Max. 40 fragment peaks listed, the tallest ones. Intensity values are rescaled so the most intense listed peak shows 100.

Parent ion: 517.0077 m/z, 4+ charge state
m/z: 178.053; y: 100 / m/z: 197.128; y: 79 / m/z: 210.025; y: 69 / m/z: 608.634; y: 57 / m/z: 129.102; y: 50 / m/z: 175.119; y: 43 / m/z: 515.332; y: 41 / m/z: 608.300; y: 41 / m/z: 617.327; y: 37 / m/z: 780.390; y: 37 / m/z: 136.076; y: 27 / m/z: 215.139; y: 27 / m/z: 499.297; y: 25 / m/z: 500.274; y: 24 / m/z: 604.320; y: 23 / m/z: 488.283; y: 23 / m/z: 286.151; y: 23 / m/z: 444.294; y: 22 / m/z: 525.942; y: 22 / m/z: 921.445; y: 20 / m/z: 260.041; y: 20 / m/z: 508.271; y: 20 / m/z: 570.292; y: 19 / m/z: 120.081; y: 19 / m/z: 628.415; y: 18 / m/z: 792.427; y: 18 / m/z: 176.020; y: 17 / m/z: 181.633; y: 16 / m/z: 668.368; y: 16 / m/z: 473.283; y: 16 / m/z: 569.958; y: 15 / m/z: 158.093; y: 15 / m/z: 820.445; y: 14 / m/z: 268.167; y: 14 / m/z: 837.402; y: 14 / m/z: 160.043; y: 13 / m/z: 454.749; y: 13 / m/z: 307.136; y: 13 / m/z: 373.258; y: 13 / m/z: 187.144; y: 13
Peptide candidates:
* ELDDQEKALDKYEDVVR - 99%
Modified residues: none
Calculated mass: 2064.0011 Da
Precursor mass error: +0.3 ppm
Matched intensity: 37%
Bonds covered: 10 of 16
Protein: Periplakin (Ppl, Q9R269)
Position in protein: 361-377
Taxon: Mus musculus
Order not shown by the fragments: E1-L2, D4-E6, A8-D10
Marked peaks:
608.634 → y15 3+ isotope
175.119 → y1
608.300 → y15 3+
617.327 → y5
780.390 → y6
136.076 → Y immonium
215.139 → a2
604.320 → y10 2+
488.283 → y4
570.292 → y14 3+ isotope
668.368 → y11 2+
569.958 → y14 3+
158.093 → y1-NH3
454.749 → y7 2+
373.258 → y3

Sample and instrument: The sample is from Mus musculus. Conditions of this sample: material: keratinocytes; genotype: Cre-inducible TurboID-MAP3K1 transgenic. Proteolysis was carried out with trypsin. Tandem mass spectra were obtained on Orbitrap Eclipse by means of HCD fragmentation.